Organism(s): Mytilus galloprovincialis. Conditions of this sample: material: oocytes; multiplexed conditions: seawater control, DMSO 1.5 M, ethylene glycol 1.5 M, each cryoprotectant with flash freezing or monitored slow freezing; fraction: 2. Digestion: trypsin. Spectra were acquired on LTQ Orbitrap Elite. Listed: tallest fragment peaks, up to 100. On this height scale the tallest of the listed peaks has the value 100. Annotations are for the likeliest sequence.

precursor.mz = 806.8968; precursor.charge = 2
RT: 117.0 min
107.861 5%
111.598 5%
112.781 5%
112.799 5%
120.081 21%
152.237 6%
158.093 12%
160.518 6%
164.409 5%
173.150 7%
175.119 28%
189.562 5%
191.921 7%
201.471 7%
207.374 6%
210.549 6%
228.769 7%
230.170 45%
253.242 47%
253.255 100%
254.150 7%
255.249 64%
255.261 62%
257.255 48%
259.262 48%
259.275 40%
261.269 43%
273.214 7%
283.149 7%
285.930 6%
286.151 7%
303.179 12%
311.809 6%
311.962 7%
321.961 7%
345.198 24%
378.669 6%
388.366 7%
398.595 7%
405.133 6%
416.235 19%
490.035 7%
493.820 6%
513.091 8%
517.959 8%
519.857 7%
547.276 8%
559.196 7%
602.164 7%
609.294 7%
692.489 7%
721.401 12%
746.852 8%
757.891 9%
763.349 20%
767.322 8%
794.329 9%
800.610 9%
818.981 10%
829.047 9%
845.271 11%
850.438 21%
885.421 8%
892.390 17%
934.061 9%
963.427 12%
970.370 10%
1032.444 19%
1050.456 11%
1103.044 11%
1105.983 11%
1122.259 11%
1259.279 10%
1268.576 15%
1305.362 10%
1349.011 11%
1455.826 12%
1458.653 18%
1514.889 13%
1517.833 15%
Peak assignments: 175.119 [y1 +R]; 303.179 [y2 +Q]; 721.401 [y6]; 850.438 [y7 +E]; 1268.576 [y11]; 345.198 [b1 +[+229.1629]-D]; 416.235 [b2 +A]; 547.276 [b3 +M]; 763.349 [b5 +TD]; 892.390 [b6 +E]; 963.427 [b7 +A]; 1050.456 [b8 +S]; 158.093 [y1-NH3]; 286.151 [y2-NH3]; 1032.444 [b8-H2O]; 120.081 [immonium F]; 230.170 [intact tag]
Top candidate: [+229.1629]-DAMTDEASFLQR
Probability correct: 99%
Calculated mass: 1611.7766 Da
Bonds covered: 9 of 11
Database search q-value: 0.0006
Neutral mass: 1611.779 Da
Order not shown by the fragments: T4-D5, F9-L10